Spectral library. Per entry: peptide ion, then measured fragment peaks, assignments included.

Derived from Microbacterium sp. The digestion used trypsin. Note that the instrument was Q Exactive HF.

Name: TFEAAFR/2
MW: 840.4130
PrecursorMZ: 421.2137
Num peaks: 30
72.081 10
74.061 10 a1
86.097 9
101.071 7
102.055 2 E immonium
110.071 7
120.081 27 F immonium
141.102 2
169.097 3
175.119 14 y1
176.106 4
177.102 3
185.165 4
186.124 24
212.897 4
214.119 7
221.128 100 a2
249.123 17 b2
277.115 3 internal-FE
302.598 2
305.161 3 y2-NH3
327.206 3
393.224 7 y3
404.009 2
416.263 9
464.262 24 y4
515.328 7
575.303 7
593.303 43 y5
628.412 16
Reliability: 98%

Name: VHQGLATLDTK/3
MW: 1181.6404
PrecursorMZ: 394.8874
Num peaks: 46
84.081 20 K-NH3 immonium
86.097 100 L/I immonium
110.072 17 H immonium
129.102 34 y1-H2O
130.086 10 y1-NH3
141.102 5
147.113 20 y1
159.091 5
166.061 7
169.097 4
169.134 3
175.119 7
185.165 59
186.124 3
187.144 10 internal-TL-CO
204.135 14
213.160 15
213.398 5
215.139 4 internal-TL
220.107 3
230.150 4 y2-H2O
237.134 23 b2
245.642 3
248.160 47 y2
254.154 6
256.143 4
258.161 4
284.139 5
291.166 13
318.219 4
345.179 3 y3-H2O
351.140 15
363.188 18 y3
365.194 5 b3
401.213 16
422.212 20 b4
476.270 10 y4
535.299 10 b5
575.306 5
576.331 34
577.321 17 y5
630.345 5 y6-H2O
648.354 4 y6
660.395 4
689.394 16
728.404 10
Reliability: 99%

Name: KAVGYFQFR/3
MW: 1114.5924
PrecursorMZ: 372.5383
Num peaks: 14
84.081 32 K-NH3 immonium
104.053 9
120.081 100 F immonium
136.075 30 Y immonium
141.102 7 b3-H2O++
158.093 7 y1-NH3
175.119 13 y1
212.449 12
212.469 7
322.187 12 y2
433.221 9 y3-NH3
450.245 24 y3
519.294 12 b5
716.450 8
Reliability: 99%